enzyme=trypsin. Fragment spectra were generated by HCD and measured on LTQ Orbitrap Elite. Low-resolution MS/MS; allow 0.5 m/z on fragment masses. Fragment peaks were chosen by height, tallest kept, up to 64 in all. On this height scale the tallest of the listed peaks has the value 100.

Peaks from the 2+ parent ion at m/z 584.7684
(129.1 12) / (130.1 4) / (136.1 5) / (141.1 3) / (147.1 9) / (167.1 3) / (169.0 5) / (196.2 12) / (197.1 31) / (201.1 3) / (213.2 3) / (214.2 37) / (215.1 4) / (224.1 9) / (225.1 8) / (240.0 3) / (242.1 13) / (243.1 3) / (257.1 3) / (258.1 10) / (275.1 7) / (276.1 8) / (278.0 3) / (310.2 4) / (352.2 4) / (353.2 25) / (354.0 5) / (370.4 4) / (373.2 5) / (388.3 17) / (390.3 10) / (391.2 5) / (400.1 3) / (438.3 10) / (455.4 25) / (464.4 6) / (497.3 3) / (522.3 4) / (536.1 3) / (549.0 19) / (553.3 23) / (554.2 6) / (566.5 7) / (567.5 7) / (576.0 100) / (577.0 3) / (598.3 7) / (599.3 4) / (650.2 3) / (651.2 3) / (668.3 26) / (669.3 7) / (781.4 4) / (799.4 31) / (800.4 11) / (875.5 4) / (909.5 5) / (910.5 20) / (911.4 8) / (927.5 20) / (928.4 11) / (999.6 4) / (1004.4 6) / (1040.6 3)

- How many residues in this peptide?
  The peptide is 9 residues long.

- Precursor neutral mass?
  1167.522 Da, from (m/z − 1.00728) × 2.

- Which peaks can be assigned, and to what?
  147.1 -> y1+ | 276.1 -> y2+ | 390.3 -> y3+ | 553.3 -> y4+ | 668.3 -> y5+ | 799.4 -> y6+ | 927.5 -> y7+ | 464.4 -> y7++ | 1040.6 -> y8+ | 242.1 -> b2+ | 370.4 -> b3+ | 129.1 -> y1-H2O+ | 258.1 -> y2-H2O+ | 373.2 -> y3-NH3+ | 651.2 -> y5-NH3+ | 781.4 -> y6-H2O+ | 910.5 -> y7-NH3+ | 455.4 -> y7-H2O++ | 224.1 -> b2-H2O+ | 352.2 -> b3-H2O+ | 353.2 -> b3-NH3+ | 598.3 -> b5-H2O+ | 875.5 -> b7-H2O+ | 1004.4 -> b8-H2O+ | 214.2 -> a2+ | 576.0 -> precursor-H2O++ | 136.1 -> Imm-Y | 354.0 -> b3-NH3+ M+1 | 554.2 -> y4+ M+1 | 669.3 -> y5+ M+1 | 800.4 -> y6+ M+1 | 911.4 -> y7-NH3+ M+1 | 928.4 -> y7+ M+1

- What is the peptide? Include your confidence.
  1. QIQMDYNEK | very strong, 99%

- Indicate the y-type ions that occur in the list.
  y1, y2, y3, y4, y5, y6, y7 and y8.

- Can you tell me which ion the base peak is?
  Peak m/z 576.0 -> precursor-H2O++: the whole peptide after loss of water.

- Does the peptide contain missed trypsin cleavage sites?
  None.

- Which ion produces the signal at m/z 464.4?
  The annotation at m/z 464.4 is y7++, which stands for the last 7 residues (QMDYNEK), charge 2+.